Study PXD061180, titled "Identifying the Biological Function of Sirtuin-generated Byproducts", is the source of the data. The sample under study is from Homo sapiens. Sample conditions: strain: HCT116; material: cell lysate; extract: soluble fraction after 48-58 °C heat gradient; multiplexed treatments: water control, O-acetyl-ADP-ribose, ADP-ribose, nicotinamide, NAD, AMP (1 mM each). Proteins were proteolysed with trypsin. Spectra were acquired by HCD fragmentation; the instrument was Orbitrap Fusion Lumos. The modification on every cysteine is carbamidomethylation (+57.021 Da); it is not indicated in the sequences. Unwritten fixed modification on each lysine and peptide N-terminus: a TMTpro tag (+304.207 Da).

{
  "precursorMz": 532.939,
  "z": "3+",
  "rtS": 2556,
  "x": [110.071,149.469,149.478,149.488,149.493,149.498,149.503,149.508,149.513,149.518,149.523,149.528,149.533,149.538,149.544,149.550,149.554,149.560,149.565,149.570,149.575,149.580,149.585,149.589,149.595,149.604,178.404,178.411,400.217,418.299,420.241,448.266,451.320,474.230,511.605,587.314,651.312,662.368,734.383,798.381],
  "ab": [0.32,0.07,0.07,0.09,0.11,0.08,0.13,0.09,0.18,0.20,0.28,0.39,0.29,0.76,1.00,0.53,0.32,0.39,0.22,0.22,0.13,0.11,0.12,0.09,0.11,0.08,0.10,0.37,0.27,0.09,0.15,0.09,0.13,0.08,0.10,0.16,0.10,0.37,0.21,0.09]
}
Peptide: DIEHFLEM(+15.99)SR (strong, 90%)
Modifications: oxidation on M8; Backbone bonds with an ion: 4 of 9; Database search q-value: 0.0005; Measured neutral mass: 1595.795 Da; Order taken from the database: I2-E3, L6-R10
Peak annotations:
- imm(H), 110.07
- b(4)++, 400.22
- b(1)+, 420.24
- y(4)-CH4SO+, 474.23
- precursor-CH4SO+++, 511.61
- y(5)-CH4SO+, 587.31
- y(5)+, 651.31
- b(3)+, 662.37
- y(6)-CH4SO+, 734.38
- y(6)+, 798.38